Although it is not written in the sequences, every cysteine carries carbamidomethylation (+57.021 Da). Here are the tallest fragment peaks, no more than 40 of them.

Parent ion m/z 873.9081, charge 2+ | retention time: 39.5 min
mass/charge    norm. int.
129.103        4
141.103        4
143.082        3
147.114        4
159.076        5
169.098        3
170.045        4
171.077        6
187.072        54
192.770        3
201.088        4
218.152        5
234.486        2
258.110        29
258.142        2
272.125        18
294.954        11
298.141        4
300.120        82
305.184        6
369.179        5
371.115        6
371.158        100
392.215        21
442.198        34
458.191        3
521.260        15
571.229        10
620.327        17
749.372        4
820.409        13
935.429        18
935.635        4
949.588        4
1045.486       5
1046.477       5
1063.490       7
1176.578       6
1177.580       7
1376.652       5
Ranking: {"(ac)-AGEAAELQDAEVESSAK": "99%"}
PTMs: acetylation on the N-terminus
Share of listed intensity explained: 88%
Cleavages seen: 15 of 16
From protein: Opioid growth factor receptor (OGFR, Q9NZT2)
Residues: 657-673
Organism: Homo sapiens
Observed mass: 1745.802 Da
Order not shown by the fragments: A1-G2
Assigned peaks:
129.103: y1-H2O
143.082: a2
147.114: y1
159.076: internal-SA
171.077: b2
187.072: internal-GE
201.088: internal-EA
218.152: y2
258.110: internal-GEA
272.125: a3
300.120: b3
305.184: y3
371.158: b4
392.215: y4
442.198: b5
521.260: y5
620.327: y6
749.372: y7
820.409: y8
935.429: y9
1045.486: y10-H2O
1046.477: y10-NH3
1063.490: y10
1176.578: y11
1177.580: y11 isotope
1376.652: y13

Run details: Sample species: Homo sapiens. The protease here was trypsin. The fragmentation method was HCD.